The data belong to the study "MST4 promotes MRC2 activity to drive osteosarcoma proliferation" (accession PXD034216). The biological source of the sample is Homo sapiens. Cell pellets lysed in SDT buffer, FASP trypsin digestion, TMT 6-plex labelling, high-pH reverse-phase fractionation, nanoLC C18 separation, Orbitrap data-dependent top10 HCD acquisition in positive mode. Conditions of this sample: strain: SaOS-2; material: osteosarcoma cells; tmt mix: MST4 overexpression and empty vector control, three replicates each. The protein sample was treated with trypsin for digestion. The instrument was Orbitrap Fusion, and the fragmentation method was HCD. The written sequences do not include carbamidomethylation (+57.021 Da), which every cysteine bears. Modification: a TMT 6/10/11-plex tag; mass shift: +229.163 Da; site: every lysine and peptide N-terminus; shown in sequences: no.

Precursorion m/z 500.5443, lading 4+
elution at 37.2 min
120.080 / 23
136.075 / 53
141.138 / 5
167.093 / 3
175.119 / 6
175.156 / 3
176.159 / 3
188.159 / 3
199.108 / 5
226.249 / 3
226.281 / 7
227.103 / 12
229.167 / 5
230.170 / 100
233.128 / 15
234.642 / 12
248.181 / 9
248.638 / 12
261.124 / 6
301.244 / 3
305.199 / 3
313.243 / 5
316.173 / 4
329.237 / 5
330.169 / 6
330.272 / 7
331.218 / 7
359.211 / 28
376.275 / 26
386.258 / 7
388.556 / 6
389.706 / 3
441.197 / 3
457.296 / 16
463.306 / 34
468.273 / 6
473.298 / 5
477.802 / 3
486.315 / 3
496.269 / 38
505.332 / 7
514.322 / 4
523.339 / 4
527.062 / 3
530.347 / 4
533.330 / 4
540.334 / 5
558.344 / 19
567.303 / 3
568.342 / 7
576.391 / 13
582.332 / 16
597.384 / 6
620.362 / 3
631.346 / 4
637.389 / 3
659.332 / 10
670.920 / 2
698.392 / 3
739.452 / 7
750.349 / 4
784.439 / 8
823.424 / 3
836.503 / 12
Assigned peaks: 120.08 is immonium F, 136.08 is immonium Y, 230.17 is cleaved tag, 233.13 is internal-PY-CO, 248.64 is b2²⁺, 261.12 is internal-PY, 330.17 is b3²⁺, 331.22 is a1, 359.21 is b1, 376.28 is y1, 388.56 is b5³⁺, 463.31 is y2, 468.27 is a2, 496.27 is b2, 505.33 is internal-FK, 576.39 is y3, 582.33 is b5²⁺, 597.38 is y6²⁺, 659.33 is b3, 670.92 is y7²⁺, 739.45 is y4, 836.50 is y5
Top candidate: EHYFKPYISK
How sure: 0.99
Modified residues: only the fixed ones; Theoretical neutral mass: 1998.1547 Da; Cleavages seen: 9 of 9; Source protein: Retinoblastoma-like protein 1 (RBL1, P28749); Residues: 268-277; Stretches of unproven order: none